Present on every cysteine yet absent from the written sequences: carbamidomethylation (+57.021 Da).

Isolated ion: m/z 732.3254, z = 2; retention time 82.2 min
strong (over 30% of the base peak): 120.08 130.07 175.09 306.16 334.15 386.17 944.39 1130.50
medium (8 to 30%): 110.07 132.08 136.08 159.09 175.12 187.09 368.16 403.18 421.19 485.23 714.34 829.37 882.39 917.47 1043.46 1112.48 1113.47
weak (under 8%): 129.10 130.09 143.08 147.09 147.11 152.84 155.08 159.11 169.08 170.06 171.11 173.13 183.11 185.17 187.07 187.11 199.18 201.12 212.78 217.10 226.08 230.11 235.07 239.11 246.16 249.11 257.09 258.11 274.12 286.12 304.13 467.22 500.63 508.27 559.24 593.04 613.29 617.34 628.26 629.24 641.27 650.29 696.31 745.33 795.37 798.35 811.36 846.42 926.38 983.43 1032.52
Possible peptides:
- FWSVDDTQVHTE: 99%
Elemental formula: C65H90N16O23
Calculated mass: 1462.6365 Da
Share of listed intensity explained: 62%
Bonds covered: 9 of 11
Protein match: 4-hydroxyphenylpyruvate dioxygenase (HPD, P32754)
Protein's organism: Homo sapiens
Fragment ions: 120.08 Imm-F, 306.16 a2, 1130.50 y10, 334.15 b2, 386.17 y3, 944.39 y8, 159.09 Imm-W, 1112.48 y10-H2O, 110.07 Imm-H, 421.19 b3, 368.16 y3-H2O, 829.37 y7, 403.18 b3-H2O, 1043.46 y9, 714.34 y6, 485.23 y4, 1113.47 y10-NH3, 159.11 int. SV-CO, 613.29 y5, 187.11 int. SV, 926.38 y8-H2O, 274.12 int. WS, 467.22 y4-H2O, 249.11 y2, 239.11 int. HT, 811.36 y7-H2O, 230.11 int. TQ

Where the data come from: The sample derives from Homo sapiens. Sample details: method: Q Exactive, LC-MS/MS. The technique used to fragment the peptides was HCD.